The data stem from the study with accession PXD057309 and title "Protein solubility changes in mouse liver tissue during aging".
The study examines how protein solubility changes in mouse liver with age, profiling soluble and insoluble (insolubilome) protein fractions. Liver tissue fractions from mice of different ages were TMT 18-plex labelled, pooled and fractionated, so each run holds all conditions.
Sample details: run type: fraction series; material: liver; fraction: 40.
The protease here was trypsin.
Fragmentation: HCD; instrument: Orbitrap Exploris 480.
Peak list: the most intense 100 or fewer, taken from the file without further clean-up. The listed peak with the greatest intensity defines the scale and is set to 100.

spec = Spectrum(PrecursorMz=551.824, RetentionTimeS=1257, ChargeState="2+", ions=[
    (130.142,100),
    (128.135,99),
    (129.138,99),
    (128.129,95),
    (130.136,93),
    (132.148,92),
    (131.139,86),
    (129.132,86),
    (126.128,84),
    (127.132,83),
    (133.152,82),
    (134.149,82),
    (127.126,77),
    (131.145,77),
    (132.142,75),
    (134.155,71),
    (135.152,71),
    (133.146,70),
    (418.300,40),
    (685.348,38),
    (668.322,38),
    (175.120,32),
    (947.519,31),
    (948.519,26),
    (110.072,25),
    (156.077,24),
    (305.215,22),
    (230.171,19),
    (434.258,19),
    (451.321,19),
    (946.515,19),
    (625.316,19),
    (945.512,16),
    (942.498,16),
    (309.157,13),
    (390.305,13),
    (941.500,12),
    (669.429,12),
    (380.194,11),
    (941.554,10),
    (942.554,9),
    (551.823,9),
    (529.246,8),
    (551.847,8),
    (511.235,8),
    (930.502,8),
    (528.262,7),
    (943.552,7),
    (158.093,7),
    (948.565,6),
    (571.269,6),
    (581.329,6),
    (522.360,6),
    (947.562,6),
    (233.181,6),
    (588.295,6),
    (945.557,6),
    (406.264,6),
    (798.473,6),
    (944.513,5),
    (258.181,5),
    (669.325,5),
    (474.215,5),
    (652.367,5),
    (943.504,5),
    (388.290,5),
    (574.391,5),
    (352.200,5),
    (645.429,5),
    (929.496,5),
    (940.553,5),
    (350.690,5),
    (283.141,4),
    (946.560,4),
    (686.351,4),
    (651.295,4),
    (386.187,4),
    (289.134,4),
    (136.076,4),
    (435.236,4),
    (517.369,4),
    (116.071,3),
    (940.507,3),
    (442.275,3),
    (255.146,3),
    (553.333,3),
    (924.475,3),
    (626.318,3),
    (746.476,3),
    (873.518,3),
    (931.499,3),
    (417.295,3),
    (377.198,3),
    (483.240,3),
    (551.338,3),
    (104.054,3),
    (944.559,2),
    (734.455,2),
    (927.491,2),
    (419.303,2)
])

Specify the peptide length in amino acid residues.
It contains 7 residues.

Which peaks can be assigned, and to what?
  175.120 y1+ +R
  377.198 y3+ +AM
  588.295 y5+ +PN
  685.348 y6+ +P
  418.300 b1+ +[+304.2071]-L
  158.093 y1-NH3+
  289.134 y2-NH3+
  474.215 y4-NH3+
  571.269 y5-NH3+
  668.322 y6-NH3+
  390.305 a1+
  551.823 p++
  283.141 internal PNA
  309.157 internal PPN
  380.194 internal PPNA
  511.235 internal PPNAM
  104.054 imm M
  305.215 tag ion
  126.128 reporter
  127.126 reporter
  127.132 reporter
  128.129 reporter
  128.135 reporter
  129.132 reporter
  129.138 reporter
  130.136 reporter
  130.142 reporter
  131.139 reporter
  131.145 reporter
  132.142 reporter
  132.148 reporter
  133.146 reporter
  133.152 reporter
  134.149 reporter
  134.155 reporter
  135.152 reporter
  419.303 b1+ isotope
  669.325 y6-NH3+ isotope
  686.351 y6+ isotope

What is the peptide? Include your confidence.
1. [+304.2071]-LPPNAMR [secure, 98%]

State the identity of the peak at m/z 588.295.
m/z 588.295 = y5+; the last 5 residues (PNAMR), charge 1+.

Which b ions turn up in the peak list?
b1.

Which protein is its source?
Enoyl-CoA delta isomerase 2 (Eci2, Q9WUR2), residues 337 to 343.

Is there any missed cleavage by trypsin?
No missed cleavages.